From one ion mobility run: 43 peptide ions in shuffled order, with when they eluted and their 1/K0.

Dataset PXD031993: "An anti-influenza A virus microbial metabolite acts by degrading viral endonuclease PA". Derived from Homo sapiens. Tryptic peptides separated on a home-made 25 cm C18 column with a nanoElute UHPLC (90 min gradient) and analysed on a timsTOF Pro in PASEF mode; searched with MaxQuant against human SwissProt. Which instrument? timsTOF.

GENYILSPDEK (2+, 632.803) RT 30.3 min; 1/K0 = 0.927
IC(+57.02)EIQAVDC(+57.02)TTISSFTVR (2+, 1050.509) RT 61.6 min; 1/K0 = 1.199
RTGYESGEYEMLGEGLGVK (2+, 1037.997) RT 48.0 min; 1/K0 = 1.194
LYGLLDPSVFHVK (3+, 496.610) RT 69.2 min; 1/K0 = 0.848
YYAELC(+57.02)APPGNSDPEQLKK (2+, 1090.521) RT 33.4 min; 1/K0 = 1.235
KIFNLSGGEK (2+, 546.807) RT 20.9 min; 1/K0 = 0.879
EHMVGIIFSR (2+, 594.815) RT 42.9 min; 1/K0 = 0.922
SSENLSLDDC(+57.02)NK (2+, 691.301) RT 17.9 min; 1/K0 = 0.971
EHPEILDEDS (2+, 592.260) RT 24.1 min; 1/K0 = 0.900
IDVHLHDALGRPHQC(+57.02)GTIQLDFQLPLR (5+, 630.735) RT 62.9 min; 1/K0 = 0.953
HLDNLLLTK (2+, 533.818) RT 34.2 min; 1/K0 = 0.910
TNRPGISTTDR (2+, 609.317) RT 7.5 min; 1/K0 = 0.914
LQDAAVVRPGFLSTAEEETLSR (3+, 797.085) RT 57.1 min; 1/K0 = 0.969
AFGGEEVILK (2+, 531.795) RT 40.7 min; 1/K0 = 0.864
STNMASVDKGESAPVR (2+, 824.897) RT 13.3 min; 1/K0 = 1.069
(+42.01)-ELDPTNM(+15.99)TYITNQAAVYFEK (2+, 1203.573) RT 51.8 min; 1/K0 = 1.301
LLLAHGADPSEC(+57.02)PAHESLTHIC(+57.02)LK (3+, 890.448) RT 41.5 min; 1/K0 = 1.142
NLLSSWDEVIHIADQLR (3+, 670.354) RT 87.9 min; 1/K0 = 0.923
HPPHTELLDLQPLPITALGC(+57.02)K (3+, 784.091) RT 67.6 min; 1/K0 = 0.939
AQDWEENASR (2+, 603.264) RT 12.7 min; 1/K0 = 0.898
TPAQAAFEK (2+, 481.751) RT 13.9 min; 1/K0 = 0.851
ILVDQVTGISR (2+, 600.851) RT 42.4 min; 1/K0 = 0.912
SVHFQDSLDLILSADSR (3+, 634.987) RT 69.5 min; 1/K0 = 0.865
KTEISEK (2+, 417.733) RT 5.0 min; 1/K0 = 0.772
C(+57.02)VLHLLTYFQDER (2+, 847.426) RT 65.4 min; 1/K0 = 1.114
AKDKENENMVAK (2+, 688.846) RT 6.6 min; 1/K0 = 0.996
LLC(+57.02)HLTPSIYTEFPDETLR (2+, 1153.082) RT 64.9 min; 1/K0 = 1.297
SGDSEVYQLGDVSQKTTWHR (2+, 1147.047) RT 36.2 min; 1/K0 = 1.306
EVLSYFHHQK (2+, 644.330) RT 19.9 min; 1/K0 = 0.971
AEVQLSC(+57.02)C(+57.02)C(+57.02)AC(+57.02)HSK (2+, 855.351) RT 11.7 min; 1/K0 = 1.120
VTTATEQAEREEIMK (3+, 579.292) RT 19.3 min; 1/K0 = 0.849
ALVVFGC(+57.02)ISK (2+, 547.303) RT 53.4 min; 1/K0 = 0.903
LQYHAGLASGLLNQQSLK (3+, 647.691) RT 47.3 min; 1/K0 = 0.980
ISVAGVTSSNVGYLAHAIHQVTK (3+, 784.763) RT 61.9 min; 1/K0 = 1.017
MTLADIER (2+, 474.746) RT 37.5 min; 1/K0 = 0.862
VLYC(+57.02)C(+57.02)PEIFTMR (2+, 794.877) RT 62.9 min; 1/K0 = 1.061
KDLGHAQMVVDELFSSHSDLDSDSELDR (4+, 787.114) RT 60.6 min; 1/K0 = 0.914
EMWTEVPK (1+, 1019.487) RT 35.2 min; 1/K0 = 1.188
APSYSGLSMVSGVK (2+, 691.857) RT 44.2 min; 1/K0 = 1.001
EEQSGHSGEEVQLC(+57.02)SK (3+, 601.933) RT 10.4 min; 1/K0 = 0.835
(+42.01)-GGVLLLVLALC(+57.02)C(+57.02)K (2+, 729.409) RT 81.8 min; 1/K0 = 1.051
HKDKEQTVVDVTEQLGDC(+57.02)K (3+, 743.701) RT 27.7 min; 1/K0 = 0.927
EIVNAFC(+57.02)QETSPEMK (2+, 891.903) RT 42.5 min; 1/K0 = 1.102